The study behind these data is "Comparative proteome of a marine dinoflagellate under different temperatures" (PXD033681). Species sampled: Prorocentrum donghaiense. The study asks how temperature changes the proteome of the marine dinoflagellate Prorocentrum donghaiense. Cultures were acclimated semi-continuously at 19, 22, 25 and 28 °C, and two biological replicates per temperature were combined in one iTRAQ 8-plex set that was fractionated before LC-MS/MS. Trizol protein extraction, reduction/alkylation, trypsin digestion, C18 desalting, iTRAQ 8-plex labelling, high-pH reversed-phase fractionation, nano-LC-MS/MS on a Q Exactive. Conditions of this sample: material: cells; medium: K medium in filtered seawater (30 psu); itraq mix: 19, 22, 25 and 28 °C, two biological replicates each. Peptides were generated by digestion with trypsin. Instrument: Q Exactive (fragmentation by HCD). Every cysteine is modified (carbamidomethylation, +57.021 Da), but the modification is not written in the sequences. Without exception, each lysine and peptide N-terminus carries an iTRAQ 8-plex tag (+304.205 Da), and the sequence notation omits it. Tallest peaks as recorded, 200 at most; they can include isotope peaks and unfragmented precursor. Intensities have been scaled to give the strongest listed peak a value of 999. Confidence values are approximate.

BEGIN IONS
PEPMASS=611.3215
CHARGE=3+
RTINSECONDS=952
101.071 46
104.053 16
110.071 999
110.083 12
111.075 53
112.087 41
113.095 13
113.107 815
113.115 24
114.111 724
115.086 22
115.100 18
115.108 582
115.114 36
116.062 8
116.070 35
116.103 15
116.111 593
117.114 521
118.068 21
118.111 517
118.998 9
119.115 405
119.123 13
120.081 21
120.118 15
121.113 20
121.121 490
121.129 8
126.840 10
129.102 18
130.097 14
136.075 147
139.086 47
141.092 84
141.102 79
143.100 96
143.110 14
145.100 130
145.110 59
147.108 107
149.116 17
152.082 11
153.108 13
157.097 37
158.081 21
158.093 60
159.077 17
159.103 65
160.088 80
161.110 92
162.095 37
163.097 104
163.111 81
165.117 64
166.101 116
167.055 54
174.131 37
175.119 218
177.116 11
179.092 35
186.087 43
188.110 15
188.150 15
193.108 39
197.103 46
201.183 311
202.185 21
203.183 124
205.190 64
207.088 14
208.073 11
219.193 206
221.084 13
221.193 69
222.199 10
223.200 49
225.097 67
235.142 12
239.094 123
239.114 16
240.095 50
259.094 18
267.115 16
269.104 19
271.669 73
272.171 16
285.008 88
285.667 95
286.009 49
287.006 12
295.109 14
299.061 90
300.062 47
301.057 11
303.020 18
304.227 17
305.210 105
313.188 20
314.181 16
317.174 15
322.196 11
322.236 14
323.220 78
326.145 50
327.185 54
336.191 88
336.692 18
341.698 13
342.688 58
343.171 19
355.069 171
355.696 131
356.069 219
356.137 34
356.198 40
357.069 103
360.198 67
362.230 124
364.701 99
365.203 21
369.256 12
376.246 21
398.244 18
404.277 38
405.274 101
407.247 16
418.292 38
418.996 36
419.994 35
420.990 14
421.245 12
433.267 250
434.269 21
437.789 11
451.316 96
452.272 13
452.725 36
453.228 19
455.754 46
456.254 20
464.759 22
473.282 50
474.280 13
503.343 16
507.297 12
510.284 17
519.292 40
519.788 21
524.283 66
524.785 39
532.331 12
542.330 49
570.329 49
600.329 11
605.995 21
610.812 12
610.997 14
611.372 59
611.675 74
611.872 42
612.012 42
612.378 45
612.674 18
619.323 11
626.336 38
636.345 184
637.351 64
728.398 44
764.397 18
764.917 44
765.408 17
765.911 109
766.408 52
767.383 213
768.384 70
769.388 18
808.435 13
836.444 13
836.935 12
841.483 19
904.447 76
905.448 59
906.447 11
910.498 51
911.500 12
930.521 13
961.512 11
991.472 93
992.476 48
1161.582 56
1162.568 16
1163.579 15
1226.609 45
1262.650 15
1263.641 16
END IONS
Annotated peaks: y1+ (175.119), y3+ (360.198), y4+ (473.282), y5+ (636.345), y6+ (767.383), y7+ (904.447), y7++ (452.725), y8+ (991.472), y10+ (1161.582), b1+ (362.230), b2+ (433.267), b3+ (570.329), b3++ (285.667), b4++ (336.191), b5+ (728.398), b5++ (364.701), b6+ (841.483), b6++ (421.245), b7++ (464.759), y1-NH3+ (158.093), y3-NH3+ (343.171), y5-NH3+ (619.323), b4-H2O++ (327.185), b5-H2O++ (355.696), b7-H2O+ (910.498), b7-H2O++ (455.754), b8-H2O++ (524.283), a2+ (405.274), a3+ (542.330), TG internal (159.077), GQ internal (186.087), SH-CO internal (197.103), SH-H2O internal (207.088), SH internal (225.097), HT internal (239.114), MY-CO internal (267.115), HM internal (269.104), MY internal (295.109), SHM internal (356.137), Imm-Q (101.071), Imm-M (104.053), Imm-H (110.071), Imm-R-NH3 (112.087), Imm-Y (136.075), tag ion (305.210), reporter (113.107), reporter (113.115), reporter (114.111), reporter (115.108), reporter (115.114), reporter (116.103), reporter (116.111), reporter (117.114), reporter (118.111), reporter (119.115), reporter (120.118), reporter (121.113), reporter (121.121), Imm-H isotope (111.075), b4++ isotope (336.692), b5-H2O++ isotope (356.198), b5++ isotope (365.203), b2+ isotope (434.269), y7++ isotope (453.228), b7-H2O++ isotope (456.254), b8-H2O++ isotope (524.785), y5+ isotope (637.351), y6+ isotope (768.384), y6+ 2nd isotope (769.388), y7+ isotope (905.448), y7+ 2nd isotope (906.447), b7-H2O+ isotope (911.500), y8+ isotope (992.476)
Possible sequences:
1. GAHTGLSHMYLGQR	very high, 99%
Elemental formula: C72[13C]7H126N25[15N]O22S
Theoretical neutral mass: 1830.9466 Da
Mass error: -2.1 ppm
Matched intensity: 64%
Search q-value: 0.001
Residues the ladder does not order: G12-Q13